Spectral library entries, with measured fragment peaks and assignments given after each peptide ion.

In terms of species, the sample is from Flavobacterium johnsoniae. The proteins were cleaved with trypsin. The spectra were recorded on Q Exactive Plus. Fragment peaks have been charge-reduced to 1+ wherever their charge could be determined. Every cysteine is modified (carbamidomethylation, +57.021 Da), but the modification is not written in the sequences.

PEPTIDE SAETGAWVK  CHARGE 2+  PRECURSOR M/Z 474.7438
70.066 / 17%
70.343 / 18%
72.081 / 15% immonium V
77.428 / 4%
84.045 / 8% immonium E-H2O
84.081 / 37% immonium K-NH3
86.097 / 100%
87.056 / 11%
91.058 / 18%
97.576 / 4%
97.753 / 6%
102.055 / 21% immonium E
120.081 / 19%
129.066 / 5% int. GA
129.102 / 47% y1-H2O
130.086 / 15% y1-NH3
130.431 / 4%
131.082 / 99% a2
134.975 / 4%
136.076 / 13%
147.113 / 45% y1
159.077 / 73% b2
159.091 / 11% immonium W
185.091 / 5%
188.148 / 5%
199.181 / 15%
204.135 / 4%
227.177 / 6%
233.166 / 13%
234.415 / 5%
246.181 / 6% y2
260.196 / 8%
275.744 / 4%
282.007 / 4%
288.117 / 6% b3
312.643 / 4%
315.143 / 12% int. GAW
345.216 / 6%
432.260 / 14% y3
437.884 / 13%
440.215 / 9%
455.895 / 9%
458.225 / 54%
560.319 / 23% y5
661.366 / 26% y6
687.266 / 5%
721.347 / 6%
772.406 / 8% y7-H2O
790.408 / 27% y7
791.398 / 13%
948.675 / 17%
Estimated confidence: 99%